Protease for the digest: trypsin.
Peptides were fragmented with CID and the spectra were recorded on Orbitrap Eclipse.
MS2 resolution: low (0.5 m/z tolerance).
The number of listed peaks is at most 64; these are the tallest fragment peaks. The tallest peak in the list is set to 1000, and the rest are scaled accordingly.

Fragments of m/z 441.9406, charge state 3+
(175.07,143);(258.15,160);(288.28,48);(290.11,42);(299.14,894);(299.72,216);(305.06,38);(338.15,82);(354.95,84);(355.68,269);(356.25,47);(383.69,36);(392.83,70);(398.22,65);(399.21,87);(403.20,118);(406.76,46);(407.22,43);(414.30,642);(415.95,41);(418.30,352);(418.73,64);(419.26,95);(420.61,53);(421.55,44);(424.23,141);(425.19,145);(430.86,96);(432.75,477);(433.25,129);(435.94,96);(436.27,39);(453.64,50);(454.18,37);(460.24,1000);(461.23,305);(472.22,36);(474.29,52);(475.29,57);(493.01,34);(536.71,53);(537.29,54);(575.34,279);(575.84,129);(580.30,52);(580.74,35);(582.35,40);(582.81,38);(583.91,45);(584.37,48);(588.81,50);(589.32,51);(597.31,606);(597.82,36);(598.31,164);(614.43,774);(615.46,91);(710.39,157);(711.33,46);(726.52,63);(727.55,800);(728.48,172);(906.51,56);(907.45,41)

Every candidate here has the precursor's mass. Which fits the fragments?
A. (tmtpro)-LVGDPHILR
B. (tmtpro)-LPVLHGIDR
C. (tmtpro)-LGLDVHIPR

Answer: B, (tmtpro)-LPVLHGIDR.

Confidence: 85%
Could also be: (tmtpro)-IPVLHGIDR 10%
Ions assigned under the best match:
  175.07 y1
  258.15 b2^2
  290.11 y2
  299.14 y5^2
  355.68 y6^2
  403.20 y3
  418.30 b1
  424.23 b5-H2O^2 or b5-NH3^2
  432.75 b5^2
  435.94 parent-H2O^3
  460.24 y4
  461.23 y4 isotope
  575.34 b8^2
  580.30 y5-NH3
  597.31 y5
  614.43 b3
  615.46 b3 isotope
  710.39 y6
  711.33 y6 isotope
  727.55 b4
  728.48 b4 isotope
  906.51 y8
  907.45 y8 isotope